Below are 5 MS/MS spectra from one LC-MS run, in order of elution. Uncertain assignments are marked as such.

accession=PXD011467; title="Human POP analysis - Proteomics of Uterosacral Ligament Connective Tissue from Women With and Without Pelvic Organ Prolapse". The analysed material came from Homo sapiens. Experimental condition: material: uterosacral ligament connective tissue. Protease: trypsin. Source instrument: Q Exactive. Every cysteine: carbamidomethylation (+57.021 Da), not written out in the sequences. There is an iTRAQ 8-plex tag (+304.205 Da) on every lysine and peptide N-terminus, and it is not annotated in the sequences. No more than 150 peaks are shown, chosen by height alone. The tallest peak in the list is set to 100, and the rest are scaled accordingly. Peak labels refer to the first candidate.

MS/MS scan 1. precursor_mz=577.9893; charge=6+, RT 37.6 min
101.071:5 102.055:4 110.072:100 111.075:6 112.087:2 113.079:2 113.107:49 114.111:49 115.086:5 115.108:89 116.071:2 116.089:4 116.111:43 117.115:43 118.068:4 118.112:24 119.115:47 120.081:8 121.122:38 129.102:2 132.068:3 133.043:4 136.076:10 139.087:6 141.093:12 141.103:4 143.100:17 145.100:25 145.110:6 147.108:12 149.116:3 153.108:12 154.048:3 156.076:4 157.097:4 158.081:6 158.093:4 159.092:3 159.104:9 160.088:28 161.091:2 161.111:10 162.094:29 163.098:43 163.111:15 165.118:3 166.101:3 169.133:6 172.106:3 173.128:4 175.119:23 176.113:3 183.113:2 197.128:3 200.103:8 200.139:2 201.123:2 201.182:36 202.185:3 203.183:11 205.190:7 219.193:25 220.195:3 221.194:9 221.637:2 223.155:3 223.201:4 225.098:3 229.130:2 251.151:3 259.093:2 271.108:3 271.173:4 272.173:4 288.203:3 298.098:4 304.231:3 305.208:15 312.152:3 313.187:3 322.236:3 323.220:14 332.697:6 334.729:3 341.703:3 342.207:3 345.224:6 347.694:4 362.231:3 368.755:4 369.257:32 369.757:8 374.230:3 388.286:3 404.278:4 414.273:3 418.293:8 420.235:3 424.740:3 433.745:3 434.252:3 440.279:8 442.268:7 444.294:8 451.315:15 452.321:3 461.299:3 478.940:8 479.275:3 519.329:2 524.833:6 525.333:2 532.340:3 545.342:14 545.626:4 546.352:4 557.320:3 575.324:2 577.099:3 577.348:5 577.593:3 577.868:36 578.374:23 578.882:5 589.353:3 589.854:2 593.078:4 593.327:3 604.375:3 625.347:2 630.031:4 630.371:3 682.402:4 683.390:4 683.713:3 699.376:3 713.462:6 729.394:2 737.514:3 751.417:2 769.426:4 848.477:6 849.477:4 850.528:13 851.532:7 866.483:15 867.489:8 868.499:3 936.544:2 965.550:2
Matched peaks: 175.119 y1+, 345.224 y3+, 444.294 y4+, 545.342 y5+, 682.402 y6+, 341.703 y6++, 769.426 y7+, 866.483 y8+, 433.745 y8++, 965.550 y9+, 737.514 b1+, 369.257 b1++, 524.833 b4++, 589.353 b5++, 630.031 b8+++, 683.390 b9+++, 158.093 y1-NH3+, 229.130 y2-NH3+, 332.697 y6-H2O++, 751.417 y7-H2O+, 848.477 y8-H2O+, 424.740 y8-H2O++, 699.376 y13-NH3++, 312.152 internal PVD, 313.187 internal LAQ, 101.071 imm Q, 102.055 imm E, 110.072 imm H, 112.087 imm R-NH3, 133.043 imm C(cam), 136.076 imm Y, 113.107 reporter, 114.111 reporter, 115.108 reporter, 116.111 reporter, 117.115 reporter, 118.112 reporter, 119.115 reporter, 121.122 reporter, 111.075 imm H isotope, 342.207 y6++ isotope, 369.757 b1++ isotope, 525.333 b4++ isotope, 589.854 b5++ isotope, 630.371 b8+++ isotope, 849.477 y8-H2O+ isotope, 867.489 y8+ isotope, 868.499 y8+ 2nd isotope
Match: KPVDEYKDCHLAQVPSHTVVAR isolated at M+1, strong, 95%
Molecular formula: C132[13C]21H249N42[15N]3O43S
Cleavages seen: 13 of 21
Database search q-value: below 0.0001
Protein match: Serotransferrin (TF, P02787)
Location: 252-273
Protein's organism: Homo sapiens
Residues the ladder does not order: P2-D4, Y6-D8, H10-Q13, V20-A21

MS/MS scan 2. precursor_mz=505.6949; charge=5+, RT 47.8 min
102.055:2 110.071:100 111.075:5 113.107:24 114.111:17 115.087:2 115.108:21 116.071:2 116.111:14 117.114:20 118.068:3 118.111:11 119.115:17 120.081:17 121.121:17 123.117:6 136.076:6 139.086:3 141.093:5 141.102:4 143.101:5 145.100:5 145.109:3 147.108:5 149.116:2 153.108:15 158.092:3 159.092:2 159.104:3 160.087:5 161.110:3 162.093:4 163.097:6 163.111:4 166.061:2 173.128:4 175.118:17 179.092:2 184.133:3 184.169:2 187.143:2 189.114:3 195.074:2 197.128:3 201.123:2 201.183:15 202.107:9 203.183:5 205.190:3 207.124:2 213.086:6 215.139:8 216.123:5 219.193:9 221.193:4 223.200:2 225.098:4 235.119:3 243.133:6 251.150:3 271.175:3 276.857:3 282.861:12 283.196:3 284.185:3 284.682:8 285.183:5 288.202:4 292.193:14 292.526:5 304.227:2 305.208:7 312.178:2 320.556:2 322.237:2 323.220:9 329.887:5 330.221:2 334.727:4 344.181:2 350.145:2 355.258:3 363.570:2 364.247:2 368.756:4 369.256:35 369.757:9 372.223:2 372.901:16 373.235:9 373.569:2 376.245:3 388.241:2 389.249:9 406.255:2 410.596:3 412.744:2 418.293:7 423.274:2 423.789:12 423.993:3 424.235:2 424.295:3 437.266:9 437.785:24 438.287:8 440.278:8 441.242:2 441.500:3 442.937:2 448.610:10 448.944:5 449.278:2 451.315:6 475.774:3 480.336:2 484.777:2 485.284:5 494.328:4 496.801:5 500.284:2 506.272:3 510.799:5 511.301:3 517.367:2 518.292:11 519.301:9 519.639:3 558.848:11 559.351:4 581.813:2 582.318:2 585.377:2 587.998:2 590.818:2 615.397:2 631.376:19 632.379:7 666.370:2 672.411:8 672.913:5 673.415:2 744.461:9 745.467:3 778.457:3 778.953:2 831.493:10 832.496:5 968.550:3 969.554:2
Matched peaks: 175.118 y1+, 288.202 y2+, 389.249 y3+, 518.292 y4+, 631.376 y5+, 744.461 y6+, 831.493 y7+, 968.550 y8+, 484.777 y8++, 590.818 y10++, 369.256 b1++, 437.785 b2++, 292.193 b2+++, 494.328 b3++, 329.887 b3+++, 558.848 b4++, 372.901 b4+++, 615.397 b5++, 410.596 b5+++, 672.411 b6++, 448.610 b6+++, 778.457 b8++, 158.092 y1-NH3+, 271.175 y2-NH3+, 372.223 y3-NH3+, 500.284 y4-H2O+, 475.774 y8-H2O++, 581.813 y10-H2O++, 173.128 internal SI-CO, 187.143 internal TL-CO, 197.128 internal TL-H2O, 201.123 internal SI, 213.086 internal PD, 215.139 internal TL, 225.098 internal HS, 243.133 internal LE, 251.150 internal HL, 344.181 internal IET, 350.145 internal PDH, 102.055 imm E, 110.071 imm H, 113.107 reporter, 114.111 reporter, 115.108 reporter, 116.111 reporter, 117.114 reporter, 118.111 reporter, 119.115 reporter, 121.121 reporter, 111.075 imm H isotope, 292.526 b2+++ isotope, 330.221 b3+++ isotope, 369.757 b1++ isotope, 373.235 b4+++ isotope, 373.569 b4+++ 2nd isotope, 438.287 b2++ isotope, 448.944 b6+++ isotope, 449.278 b6+++ 2nd isotope, 559.351 b4++ isotope, 582.318 y10-H2O++ isotope, 632.379 y5+ isotope, 672.913 b6++ isotope, 673.415 b6++ 2nd isotope, 745.467 y6+ isotope, 778.953 b8++ isotope, 832.496 y7+ isotope, 969.554 y8+ isotope
Match: KHLEINPDHSIIETLR isolated at M+1, very strong, 99%
Molecular formula: C98[13C]14H187N31[15N]2O32
Cleavages seen: 14 of 15
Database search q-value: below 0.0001
Protein match: Heat shock protein HSP 90-alpha (HSP90AA1, P07900)
Location: 632-647
Protein's organism: Homo sapiens
Residues the ladder does not order: P7-D8

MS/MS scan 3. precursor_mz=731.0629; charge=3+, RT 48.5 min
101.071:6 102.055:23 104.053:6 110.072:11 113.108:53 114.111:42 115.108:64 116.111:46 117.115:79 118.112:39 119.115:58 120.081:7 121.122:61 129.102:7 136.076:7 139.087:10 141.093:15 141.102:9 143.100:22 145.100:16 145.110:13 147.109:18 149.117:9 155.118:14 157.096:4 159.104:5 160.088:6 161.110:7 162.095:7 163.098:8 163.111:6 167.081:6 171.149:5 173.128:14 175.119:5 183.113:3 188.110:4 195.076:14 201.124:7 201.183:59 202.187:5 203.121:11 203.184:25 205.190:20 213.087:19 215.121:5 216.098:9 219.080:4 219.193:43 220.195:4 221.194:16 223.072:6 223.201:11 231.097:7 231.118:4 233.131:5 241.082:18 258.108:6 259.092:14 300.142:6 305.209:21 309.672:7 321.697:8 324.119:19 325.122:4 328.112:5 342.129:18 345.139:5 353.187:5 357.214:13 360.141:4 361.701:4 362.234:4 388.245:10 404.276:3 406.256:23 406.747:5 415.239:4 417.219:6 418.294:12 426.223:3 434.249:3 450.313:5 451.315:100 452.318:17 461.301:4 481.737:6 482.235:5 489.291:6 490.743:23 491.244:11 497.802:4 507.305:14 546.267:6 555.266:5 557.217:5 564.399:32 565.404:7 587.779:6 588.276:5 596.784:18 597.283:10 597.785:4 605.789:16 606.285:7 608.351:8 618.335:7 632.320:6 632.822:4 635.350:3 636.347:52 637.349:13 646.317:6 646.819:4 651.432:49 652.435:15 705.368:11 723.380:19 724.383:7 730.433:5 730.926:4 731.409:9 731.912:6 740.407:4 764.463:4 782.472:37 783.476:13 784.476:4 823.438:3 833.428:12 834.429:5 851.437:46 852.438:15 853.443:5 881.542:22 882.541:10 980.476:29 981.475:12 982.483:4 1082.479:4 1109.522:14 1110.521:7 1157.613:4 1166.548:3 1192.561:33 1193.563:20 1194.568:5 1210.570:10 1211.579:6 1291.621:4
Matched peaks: 451.315 y1+, 564.399 y2+, 651.432 y3+, 782.472 y4+, 881.542 y5+, 406.256 b1+, 507.305 b2+, 636.347 b3+, 723.380 b4+, 851.437 b5+, 980.476 b6+, 1109.522 b7+, 1210.570 b8+, 764.463 y4-H2O+, 489.291 b2-H2O+, 618.335 b3-H2O+, 705.368 b4-H2O+, 833.428 b5-H2O+, 1192.561 b8-H2O+, 1291.621 b9-H2O+, 608.351 a3+, 823.438 a5+, 342.129 internal EET-H2O, 345.139 internal ESQ, 360.141 internal EET, 101.071 imm Q, 102.055 imm E, 104.053 imm M, 305.209 cleaved tag, 113.108 reporter, 114.111 reporter, 115.108 reporter, 116.111 reporter, 117.115 reporter, 118.112 reporter, 119.115 reporter, 121.122 reporter, 452.318 y1+ isotope, 565.404 y2+ isotope, 637.349 b3+ isotope, 652.435 y3+ isotope, 724.383 b4+ isotope, 783.476 y4+ isotope, 784.476 y4+ 2nd isotope, 834.429 b5-H2O+ isotope, 852.438 b5+ isotope, 853.443 b5+ 2nd isotope, 882.541 y5+ isotope, 981.475 b6+ isotope, 982.483 b6+ 2nd isotope, 1110.521 b7+ isotope, 1193.563 b8-H2O+ isotope, 1194.568 b8-H2O+ 2nd isotope, 1211.579 b8+ isotope
Match: TTESQEETVVMSLK isolated at M+1, very strong, 99%
Molecular formula: C79[13C]14H160N22[15N]2O33S
Cleavages seen: 13 of 13
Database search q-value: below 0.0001
Protein match: Caldesmon (CALD1, Q05682)
Location: 216-229
Protein's organism: Homo sapiens
Residues the ladder does not order: none

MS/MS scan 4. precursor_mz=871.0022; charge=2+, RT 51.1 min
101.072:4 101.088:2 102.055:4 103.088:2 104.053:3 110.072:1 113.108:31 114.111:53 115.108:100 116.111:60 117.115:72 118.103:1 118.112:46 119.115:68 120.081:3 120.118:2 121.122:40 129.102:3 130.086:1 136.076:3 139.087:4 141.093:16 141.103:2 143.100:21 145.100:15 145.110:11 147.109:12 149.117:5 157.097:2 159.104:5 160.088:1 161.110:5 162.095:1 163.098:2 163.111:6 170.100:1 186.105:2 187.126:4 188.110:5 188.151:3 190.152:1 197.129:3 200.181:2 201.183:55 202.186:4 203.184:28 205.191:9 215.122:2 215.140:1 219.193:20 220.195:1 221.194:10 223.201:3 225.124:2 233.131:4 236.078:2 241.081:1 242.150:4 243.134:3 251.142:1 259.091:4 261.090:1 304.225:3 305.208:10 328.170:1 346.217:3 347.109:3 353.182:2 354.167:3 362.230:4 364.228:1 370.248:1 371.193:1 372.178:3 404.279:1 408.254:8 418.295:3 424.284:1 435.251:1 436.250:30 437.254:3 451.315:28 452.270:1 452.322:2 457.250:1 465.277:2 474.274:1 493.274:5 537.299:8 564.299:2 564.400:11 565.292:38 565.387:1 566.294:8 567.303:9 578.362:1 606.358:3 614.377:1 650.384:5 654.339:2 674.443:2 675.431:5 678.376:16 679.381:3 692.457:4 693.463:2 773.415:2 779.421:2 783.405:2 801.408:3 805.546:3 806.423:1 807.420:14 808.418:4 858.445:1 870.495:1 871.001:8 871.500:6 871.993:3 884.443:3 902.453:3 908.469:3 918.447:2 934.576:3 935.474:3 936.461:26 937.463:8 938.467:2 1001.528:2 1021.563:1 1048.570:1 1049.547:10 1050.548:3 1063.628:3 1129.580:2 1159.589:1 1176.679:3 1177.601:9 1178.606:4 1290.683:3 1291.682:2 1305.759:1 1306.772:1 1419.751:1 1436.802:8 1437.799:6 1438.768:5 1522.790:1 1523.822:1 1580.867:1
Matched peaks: 451.315 y1+, 564.400 y2+, 692.457 y3+, 805.546 y4+, 934.576 y5+, 1063.628 y6+, 1305.759 y8+, 436.250 b1+, 565.292 b2+, 678.376 b3+, 807.420 b4+, 936.461 b5+, 1049.547 b6+, 1177.601 b7+, 1290.683 b8+, 674.443 y3-H2O+, 675.431 y3-NH3+, 918.447 b5-H2O+, 1159.589 b7-H2O+, 408.254 a1+, 537.299 a2+, 650.384 a3+, 779.421 a4+, 908.469 a5+, 871.001 p++, 353.182 internal EIQ-H2O, 354.167 internal ELQ[+0.9840]-H2O, 371.193 internal EIQ, 372.178 internal ELQ[+0.9840], 101.072 imm Q, 102.055 imm E, 104.053 imm M, 305.208 cleaved tag, 113.108 reporter, 114.111 reporter, 115.108 reporter, 116.111 reporter, 117.115 reporter, 118.103 reporter, 118.112 reporter, 119.115 reporter, 120.118 reporter, 121.122 reporter, 437.254 b1+ isotope, 452.322 y1+ isotope, 566.294 b2+ isotope, 679.381 b3+ isotope, 693.463 y3+ isotope, 808.418 b4+ isotope, 871.500 p++ isotope, 937.463 b5+ isotope, 938.467 b5+ 2nd isotope, 1050.548 b6+ isotope, 1178.606 b7+ isotope, 1291.682 b8+ isotope, 1306.772 y8+ isotope
Match: MELQ[+0.9840]EIQLK, weak, 50%; else MEIQ[+0.9840]EIQLK, weak, 50%
The sequence fits with Ile and with Leu.

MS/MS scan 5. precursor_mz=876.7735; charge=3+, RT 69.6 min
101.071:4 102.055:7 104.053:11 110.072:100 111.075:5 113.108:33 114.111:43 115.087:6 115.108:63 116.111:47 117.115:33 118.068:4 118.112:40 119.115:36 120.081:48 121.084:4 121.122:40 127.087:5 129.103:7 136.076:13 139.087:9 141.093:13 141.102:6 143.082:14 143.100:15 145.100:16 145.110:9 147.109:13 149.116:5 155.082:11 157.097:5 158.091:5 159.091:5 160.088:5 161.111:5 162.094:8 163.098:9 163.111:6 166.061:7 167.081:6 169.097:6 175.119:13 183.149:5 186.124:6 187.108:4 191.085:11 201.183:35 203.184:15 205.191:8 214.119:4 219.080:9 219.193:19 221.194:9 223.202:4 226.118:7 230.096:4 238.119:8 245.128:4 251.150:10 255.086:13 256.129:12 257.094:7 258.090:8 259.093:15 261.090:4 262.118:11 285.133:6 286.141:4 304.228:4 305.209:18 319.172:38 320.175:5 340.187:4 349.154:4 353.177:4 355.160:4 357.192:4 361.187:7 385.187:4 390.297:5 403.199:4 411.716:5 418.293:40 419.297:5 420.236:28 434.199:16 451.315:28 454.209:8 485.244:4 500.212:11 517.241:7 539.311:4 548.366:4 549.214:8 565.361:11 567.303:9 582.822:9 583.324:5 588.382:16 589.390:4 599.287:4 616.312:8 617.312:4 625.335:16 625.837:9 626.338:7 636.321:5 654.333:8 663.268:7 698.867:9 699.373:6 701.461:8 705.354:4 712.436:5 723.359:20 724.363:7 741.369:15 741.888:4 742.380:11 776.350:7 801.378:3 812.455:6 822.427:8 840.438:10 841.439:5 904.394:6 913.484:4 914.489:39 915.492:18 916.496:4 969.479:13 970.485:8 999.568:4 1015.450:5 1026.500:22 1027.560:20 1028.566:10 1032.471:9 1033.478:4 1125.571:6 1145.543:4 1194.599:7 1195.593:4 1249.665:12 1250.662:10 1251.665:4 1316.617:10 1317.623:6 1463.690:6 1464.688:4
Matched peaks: 175.119 y1+, 319.172 y3+, 160.088 y3++, 434.199 y4+, 663.268 y6+, 776.350 y7+, 904.394 y8+, 1032.471 y9+, 1145.543 y10+, 1316.617 y12+, 1463.690 y13+, 418.293 b1+, 565.361 b2+, 712.436 b3+, 914.489 b5+, 1027.560 b6+, 582.822 b7++, 741.888 b10++, 158.091 y1-NH3+, 245.128 y2-NH3+, 1015.450 y9-NH3+, 390.297 a1+, 101.071 imm Q, 110.072 imm H, 113.108 reporter, 114.111 reporter, 115.108 reporter, 116.111 reporter, 117.115 reporter, 118.112 reporter, 119.115 reporter, 121.122 reporter, 111.075 imm H isotope, 320.175 y3+ isotope, 419.297 b1+ isotope, 583.324 b7++ isotope, 915.492 b5+ isotope, 916.496 b5+ 2nd isotope, 1028.566 b6+ isotope, 1033.478 y9+ isotope, 1317.623 y12+ isotope, 1464.688 y13+ isotope
Match: IFFSDIHFGNIQQINDDGSR isolated at M+1, very strong, 99%
Molecular formula: C110[13C]7H175N32[15N]O36
Cleavages seen: 15 of 19
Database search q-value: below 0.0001
Protein match: Prolow-density lipoprotein receptor-related protein 1 (LRP1, Q07954)
Location: 2255-2274
Protein's organism: Homo sapiens
Residues the ladder does not order: S4-D5, G9-N10, N15-D16, G18-S19